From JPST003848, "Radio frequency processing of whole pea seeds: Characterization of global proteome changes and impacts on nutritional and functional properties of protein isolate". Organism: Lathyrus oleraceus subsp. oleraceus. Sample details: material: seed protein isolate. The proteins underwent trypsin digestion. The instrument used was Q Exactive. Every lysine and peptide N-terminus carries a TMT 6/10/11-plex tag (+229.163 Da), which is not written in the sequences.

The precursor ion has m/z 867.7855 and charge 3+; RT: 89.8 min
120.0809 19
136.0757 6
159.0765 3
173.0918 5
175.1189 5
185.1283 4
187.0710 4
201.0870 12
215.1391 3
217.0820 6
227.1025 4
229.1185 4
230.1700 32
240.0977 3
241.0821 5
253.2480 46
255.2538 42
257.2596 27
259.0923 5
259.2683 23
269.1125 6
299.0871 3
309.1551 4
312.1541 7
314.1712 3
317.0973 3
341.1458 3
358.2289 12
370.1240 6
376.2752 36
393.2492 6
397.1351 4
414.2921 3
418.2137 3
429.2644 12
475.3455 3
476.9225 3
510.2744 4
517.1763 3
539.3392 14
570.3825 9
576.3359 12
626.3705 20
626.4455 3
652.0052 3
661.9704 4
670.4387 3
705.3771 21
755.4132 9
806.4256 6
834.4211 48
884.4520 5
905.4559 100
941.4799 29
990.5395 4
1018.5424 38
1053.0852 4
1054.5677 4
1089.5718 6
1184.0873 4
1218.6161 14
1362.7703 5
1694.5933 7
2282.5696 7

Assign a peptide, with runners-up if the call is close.
QAFEEAIAELDTLGEESYK, probability 99%

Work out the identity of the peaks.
[(376.28, "y1"), (539.34, "y2"), (626.37, "y3"), (755.41, "y4"), (884.45, "y5"), (941.48, "y6"), (1054.57, "y7"), (358.23, "b1"), (429.26, "b2"), (576.34, "b3"), (705.38, "b4"), (834.42, "b5"), (905.46, "b6"), (1018.54, "b7"), (1089.57, "b8"), (1218.62, "b9"), (806.43, "a5"), (990.54, "a7"), (159.08, "int(GE-CO)"), (173.09, "int(EA-CO)"), (185.13, "int(AI)"), (187.07, "int(GE)"), (201.09, "int(EA)"), (215.14, "int(TL)"), (217.08, "int(DT)"), (229.12, "int(LD)"), (241.08, "int(EE-H2O)"), (259.09, "int(EE)"), (314.17, "int(EAI)"), (120.08, "immonium F"), (136.08, "immonium Y"), (230.17, "intact tag")]

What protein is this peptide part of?
14-3-3-like protein B (KIW84_051569, A0A9D5AG37, Pisum sativum), residues 219 to 237.